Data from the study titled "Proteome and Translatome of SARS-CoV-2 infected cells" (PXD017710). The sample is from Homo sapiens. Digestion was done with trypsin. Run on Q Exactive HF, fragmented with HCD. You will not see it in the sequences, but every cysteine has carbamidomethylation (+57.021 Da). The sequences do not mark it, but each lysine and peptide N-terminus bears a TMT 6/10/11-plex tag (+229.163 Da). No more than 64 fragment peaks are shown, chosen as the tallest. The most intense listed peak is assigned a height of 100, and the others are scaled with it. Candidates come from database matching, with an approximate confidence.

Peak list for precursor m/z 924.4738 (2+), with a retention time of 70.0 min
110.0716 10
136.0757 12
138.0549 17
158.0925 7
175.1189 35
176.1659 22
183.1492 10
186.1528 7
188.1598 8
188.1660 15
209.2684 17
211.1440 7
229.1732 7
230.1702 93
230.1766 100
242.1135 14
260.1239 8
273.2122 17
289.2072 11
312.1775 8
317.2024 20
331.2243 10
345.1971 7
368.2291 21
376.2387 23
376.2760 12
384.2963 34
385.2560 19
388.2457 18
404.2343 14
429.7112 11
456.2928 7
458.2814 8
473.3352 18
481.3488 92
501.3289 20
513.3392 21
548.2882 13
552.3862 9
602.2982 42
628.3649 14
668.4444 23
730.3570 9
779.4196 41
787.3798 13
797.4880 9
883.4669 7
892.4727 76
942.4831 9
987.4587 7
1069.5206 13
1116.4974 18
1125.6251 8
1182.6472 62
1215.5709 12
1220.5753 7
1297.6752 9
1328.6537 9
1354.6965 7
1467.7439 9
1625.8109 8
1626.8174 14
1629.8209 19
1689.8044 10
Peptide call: SSM(ox)DGAGAEEVLAPLR
Probability correct: 99%
Modified residues: oxidation on M3; Molecular formula: C74[13C]4H131N20[15N]O28S; Intensity explained: 44%; Backbone bonds with an ion: 10 of 15; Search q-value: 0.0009; Protein: Glycine--tRNA ligase (GARS1, P41250); Position in protein: 53-68
Peak labels:
158.09	y1-NH3
175.12	y1
230.17	cleaved tag
289.21	a1
317.20	b1
368.23	y3-NH3
376.24	a2
385.26	y3
404.23	b2
456.29	y4
602.30	b4-CH4SO
668.44	y6
730.36	b6-CH4SO
787.38	b7-CH4SO
797.49	y7
892.47	precursor-CH4SO++
987.46	b9-CH4SO
1116.50	b10-CH4SO
1125.63	y11
1182.65	y12
1215.57	b11-CH4SO
1297.68	y13
1328.65	b12-CH4SO
1467.74	y15-CH4SO